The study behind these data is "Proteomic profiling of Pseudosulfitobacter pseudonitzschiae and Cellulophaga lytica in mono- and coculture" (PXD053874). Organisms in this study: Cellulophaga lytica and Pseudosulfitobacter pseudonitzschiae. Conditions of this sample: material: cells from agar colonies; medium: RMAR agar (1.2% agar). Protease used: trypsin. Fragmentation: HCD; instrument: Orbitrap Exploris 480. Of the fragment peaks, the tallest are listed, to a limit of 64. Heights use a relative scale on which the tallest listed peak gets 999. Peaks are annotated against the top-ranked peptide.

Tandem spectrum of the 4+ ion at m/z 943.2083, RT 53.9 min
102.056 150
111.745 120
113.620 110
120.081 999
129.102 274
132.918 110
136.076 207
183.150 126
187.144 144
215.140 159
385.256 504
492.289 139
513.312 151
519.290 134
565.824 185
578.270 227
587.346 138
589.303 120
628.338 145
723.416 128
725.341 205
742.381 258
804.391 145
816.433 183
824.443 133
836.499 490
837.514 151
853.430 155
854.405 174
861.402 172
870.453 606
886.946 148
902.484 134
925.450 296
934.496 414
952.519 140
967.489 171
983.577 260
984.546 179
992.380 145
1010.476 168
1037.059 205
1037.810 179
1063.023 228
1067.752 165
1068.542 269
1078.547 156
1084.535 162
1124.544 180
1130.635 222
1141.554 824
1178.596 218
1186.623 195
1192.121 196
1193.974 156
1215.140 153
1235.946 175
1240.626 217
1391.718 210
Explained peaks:
y3: 385.256
y5: 513.312
y6: 628.338
y7: 742.381
y8: 870.453
y10: 1084.535
y11: 1141.554
y12: 1240.626
y33⁴⁺: 925.450
b7: 723.416
b8: 836.499
b9: 983.577
b9²⁺: 492.289
b10: 1130.635
b10²⁺: 565.824
y8-NH3: 853.430
y11-NH3: 1124.544
Imm-F: 120.081
Imm-Y: 136.076
Best candidate: ALGRDPLIFFFNPDALDYDSDFVGDVQNDGAPIR (0.90)
PTMs: none
Chemical formula: C171H249N43O54
Monoisotopic mass: 3768.8060 Da
Error: -0.5 ppm
Matched intensity: 47%
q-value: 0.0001
Protein match: TonB-dependent receptor plug (Celly_2491, F0RI27)
Protein positions: 276-309
Organism: Cellulophaga lytica
Order not shown by the fragments: L2-L7, F11-F22, D25-V26, G30-A31, P32-R34